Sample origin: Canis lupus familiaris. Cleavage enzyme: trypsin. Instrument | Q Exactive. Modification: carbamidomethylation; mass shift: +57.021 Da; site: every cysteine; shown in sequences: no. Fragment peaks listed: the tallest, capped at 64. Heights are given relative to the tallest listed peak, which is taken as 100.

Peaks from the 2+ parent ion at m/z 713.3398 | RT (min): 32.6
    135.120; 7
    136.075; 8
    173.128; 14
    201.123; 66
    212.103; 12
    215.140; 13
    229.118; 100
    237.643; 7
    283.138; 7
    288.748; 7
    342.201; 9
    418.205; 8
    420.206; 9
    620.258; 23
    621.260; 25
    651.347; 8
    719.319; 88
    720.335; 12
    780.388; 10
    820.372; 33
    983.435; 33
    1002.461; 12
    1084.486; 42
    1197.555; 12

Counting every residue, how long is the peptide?
13 residues long.

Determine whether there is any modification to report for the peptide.
Modifications to report: none.

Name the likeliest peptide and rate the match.
VEITYTPSDGSEK
Match probability: 0.99

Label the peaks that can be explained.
{"b_2": 229.118, "y_7": 719.319, "a_2": 201.123, "y_10": 1084.486, "y_9": 983.435, "y_8": 820.372, "internal IT": 215.140, "y_11": 1197.555, "y_4": 420.206, "b_3": 342.201, "immonium Y": 136.075}